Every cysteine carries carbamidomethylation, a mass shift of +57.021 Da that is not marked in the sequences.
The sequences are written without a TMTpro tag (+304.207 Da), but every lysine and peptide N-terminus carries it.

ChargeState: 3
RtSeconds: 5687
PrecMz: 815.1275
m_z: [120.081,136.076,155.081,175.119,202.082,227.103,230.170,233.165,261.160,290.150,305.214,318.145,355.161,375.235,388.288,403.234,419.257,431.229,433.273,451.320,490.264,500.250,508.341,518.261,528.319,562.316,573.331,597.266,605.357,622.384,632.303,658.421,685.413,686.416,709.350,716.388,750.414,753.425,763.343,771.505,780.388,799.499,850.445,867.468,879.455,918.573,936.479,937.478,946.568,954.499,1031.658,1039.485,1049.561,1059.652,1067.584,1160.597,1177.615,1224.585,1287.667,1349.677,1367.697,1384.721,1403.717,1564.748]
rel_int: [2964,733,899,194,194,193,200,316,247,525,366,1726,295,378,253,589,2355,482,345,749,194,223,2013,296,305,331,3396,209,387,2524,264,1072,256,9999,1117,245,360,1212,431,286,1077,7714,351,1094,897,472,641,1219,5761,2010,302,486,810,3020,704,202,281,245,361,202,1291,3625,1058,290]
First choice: NPGIIFIPGYLSNMNGK (confidence 0.99)
Molecular formula: C100[13C]14H181N23[15N]4O29S
Monoisotopic mass: 2442.3590 Da
Error: +0.7 ppm
Explained intensity: 83%
Cleavages seen: 14 of 16
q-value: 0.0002
Source protein: Palmitoyl-protein thioesterase ABHD10, mitochondrial (Abhd10, Q5I0K5)
Location: 66-82
Protein's organism: Rattus norvegicus
Residues whose order the peaks leave open: P2-G3, G9-Y10
Fragment annotation:
686.42: b4
799.50: b5
946.57: b6
1384.72: y10
573.33: b3
1059.65: b7
120.08: immonium F
622.38: y3
419.26: b1
508.34: y2
954.50: y6
318.15: int PGY
1367.70: y10-NH3
937.48: y6-NH3
753.43: y4
867.47: y5
658.42: a4
155.08: int PG
451.32: y1
136.08: immonium Y
1067.58: y7
431.23: int IPGY
918.57: a6
605.36: y3-NH3
305.21: whole tag
1287.67: y9
850.45: y5-NH3
233.17: int IF-CO
528.32: int PGIIF
1031.66: a7
518.26: int PGYLS
771.51: a5
632.30: int PGYLSN
261.16: int IF
202.08: int SN
Apparently also in the isolation window: QEM(+15.99)AVCPEQLGEFLDSLR [z=3] - y1 175.12, y3 375.24, y4 490.26, b2 562.32, b3 709.35, y6 750.41, b4 780.39, b5 879.46, y8 936.48, b6 1039.49, y9 1049.56, y10 1177.62, y12 1403.72

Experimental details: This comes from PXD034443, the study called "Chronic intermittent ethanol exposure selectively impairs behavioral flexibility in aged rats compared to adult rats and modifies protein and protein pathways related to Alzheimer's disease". Sample source (organism): Rattus norvegicus. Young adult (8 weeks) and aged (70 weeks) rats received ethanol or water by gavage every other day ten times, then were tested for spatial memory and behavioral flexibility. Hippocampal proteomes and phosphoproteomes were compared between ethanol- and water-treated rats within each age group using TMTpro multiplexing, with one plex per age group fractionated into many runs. The sample: material: hippocampus; time: aged (70 weeks old at start); tmt mix: ethanol gavage and water gavage rats; fraction: 24. enzyme=trypsin. The instrument in this experiment was Q Exactive HF.